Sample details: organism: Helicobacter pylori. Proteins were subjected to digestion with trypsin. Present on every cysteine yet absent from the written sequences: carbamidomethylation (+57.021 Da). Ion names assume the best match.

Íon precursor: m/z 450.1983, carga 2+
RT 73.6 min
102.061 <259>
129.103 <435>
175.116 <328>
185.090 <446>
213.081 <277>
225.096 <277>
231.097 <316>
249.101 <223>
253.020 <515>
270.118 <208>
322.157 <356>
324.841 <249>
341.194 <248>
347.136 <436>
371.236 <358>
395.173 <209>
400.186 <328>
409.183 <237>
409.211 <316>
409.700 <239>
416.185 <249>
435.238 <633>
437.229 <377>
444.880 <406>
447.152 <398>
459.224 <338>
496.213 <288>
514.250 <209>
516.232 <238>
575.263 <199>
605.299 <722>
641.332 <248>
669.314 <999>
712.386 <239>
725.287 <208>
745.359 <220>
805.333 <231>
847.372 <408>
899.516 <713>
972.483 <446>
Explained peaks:
y1 +R	175.116
y2 +M[Oxidation]	322.157
y3 +L	435.238
y5 +SM[Oxidation]	669.314
b2 +ET	231.097
b6	725.287
b4-H2O	447.152
b5-CH4SO	514.250
Candidate sequences:
1) ETSM[Oxidation]LM[Oxidation]R: 95%
Calculated monoisotopic mass: 898.3888 Da
Precursor mass error: -7.5 ppm
Bond coverage: 4 of 6
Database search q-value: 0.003
Protein match: Cytotoxin associated protein A (cagA, Q14U67)
Residues the ladder does not order: E1-T2, S3-M4